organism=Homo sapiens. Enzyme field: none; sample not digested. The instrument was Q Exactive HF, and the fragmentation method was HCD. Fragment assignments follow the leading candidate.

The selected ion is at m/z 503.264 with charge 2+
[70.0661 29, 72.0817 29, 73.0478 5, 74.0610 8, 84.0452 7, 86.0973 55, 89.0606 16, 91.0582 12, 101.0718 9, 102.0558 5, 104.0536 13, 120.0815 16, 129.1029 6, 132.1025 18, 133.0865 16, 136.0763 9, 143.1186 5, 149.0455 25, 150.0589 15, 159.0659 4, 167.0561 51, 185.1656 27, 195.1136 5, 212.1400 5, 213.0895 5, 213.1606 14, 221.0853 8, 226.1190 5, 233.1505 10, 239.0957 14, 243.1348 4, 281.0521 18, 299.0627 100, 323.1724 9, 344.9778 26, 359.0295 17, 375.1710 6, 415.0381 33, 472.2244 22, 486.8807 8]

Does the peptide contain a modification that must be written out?
No modifications to list.

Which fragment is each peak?
y1 +M = 150.06 | y3 +PQ = 375.17 | y4 +P = 472.22 | b2 +VL = 213.16 | a2 = 185.17 | internal PPQ = 323.17 | immonium P = 70.07 | immonium V = 72.08 | immonium Q-NH3 = 84.05 | immonium L/I = 86.10 | immonium Q = 101.07 | immonium M = 104.05 | immonium F = 120.08

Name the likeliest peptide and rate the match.
* VLFSSPPQM, 90%